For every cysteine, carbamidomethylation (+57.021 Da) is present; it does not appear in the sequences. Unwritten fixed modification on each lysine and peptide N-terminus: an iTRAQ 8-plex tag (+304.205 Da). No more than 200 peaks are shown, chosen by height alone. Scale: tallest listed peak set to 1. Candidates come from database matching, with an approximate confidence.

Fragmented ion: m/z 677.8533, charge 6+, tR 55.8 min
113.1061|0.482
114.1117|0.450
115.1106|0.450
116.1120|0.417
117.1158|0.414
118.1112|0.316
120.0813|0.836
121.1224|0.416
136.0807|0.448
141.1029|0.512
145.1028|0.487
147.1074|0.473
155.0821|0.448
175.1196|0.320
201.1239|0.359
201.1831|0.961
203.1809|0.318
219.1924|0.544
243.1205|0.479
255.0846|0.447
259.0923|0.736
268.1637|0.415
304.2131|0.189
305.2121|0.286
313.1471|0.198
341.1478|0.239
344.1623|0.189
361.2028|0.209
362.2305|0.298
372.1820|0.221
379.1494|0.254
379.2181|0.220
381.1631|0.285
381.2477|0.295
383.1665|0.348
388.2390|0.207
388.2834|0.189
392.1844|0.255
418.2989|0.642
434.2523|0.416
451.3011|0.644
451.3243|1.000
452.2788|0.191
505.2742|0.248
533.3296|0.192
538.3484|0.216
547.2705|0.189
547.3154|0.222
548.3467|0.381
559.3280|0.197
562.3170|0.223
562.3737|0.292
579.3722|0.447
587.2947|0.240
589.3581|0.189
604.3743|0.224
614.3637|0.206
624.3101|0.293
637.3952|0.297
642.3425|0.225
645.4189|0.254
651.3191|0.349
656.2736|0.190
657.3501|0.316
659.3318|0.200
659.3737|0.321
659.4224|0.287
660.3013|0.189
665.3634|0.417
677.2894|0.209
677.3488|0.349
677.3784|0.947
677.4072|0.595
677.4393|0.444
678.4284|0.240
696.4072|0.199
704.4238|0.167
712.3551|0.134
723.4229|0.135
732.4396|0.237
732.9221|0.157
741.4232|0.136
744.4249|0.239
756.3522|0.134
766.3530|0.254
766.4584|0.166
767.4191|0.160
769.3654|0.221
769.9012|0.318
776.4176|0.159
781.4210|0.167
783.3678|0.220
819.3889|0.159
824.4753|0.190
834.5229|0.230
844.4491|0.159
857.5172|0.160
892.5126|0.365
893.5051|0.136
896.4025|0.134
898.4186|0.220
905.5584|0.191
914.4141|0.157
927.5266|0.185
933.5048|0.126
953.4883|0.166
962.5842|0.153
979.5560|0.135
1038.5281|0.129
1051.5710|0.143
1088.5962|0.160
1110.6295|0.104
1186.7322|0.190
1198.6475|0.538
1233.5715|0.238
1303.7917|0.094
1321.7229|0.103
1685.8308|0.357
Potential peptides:
1. GSSDDKPNEFPAVDTEDSVPGILYDLLQK | fairly high
Modified residues: only the fixed ones
Elemental formula: C159[13C]21H285N42[15N]3O60
Bonds covered: 9 of 28
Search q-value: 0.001
Precursor neutral mass: 4061.076 Da
Residues the ladder does not order: S2-D4, P7-E9, P11-V19, P20-L27
Identified fragments:
m/z 451.3243: y1
m/z 579.3722: y2
m/z 732.4396: y10(2+)
m/z 362.2305: b1
m/z 651.3191: b4
m/z 766.3530: b5
m/z 1198.6475: b6
m/z 769.9012: b9(2+)
m/z 1685.8308: b10
m/z 452.2788: y5-17(2+)
m/z 723.4229: y10-18(2+)
m/z 305.2121: cleaved tag
m/z 113.1061: reporter
m/z 114.1117: reporter
m/z 115.1106: reporter
m/z 116.1120: reporter
m/z 117.1158: reporter
m/z 118.1112: reporter
m/z 121.1224: reporter

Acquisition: Biological source: Arachis hypogaea. Sample details: run type: fraction series; material: shell; extract: high-pH reversed-phase peptide fraction; itraq channels: mixed treatment conditions. Protease for the digest: trypsin. The mass spectrometer used for acquisition was TripleTOF 5600.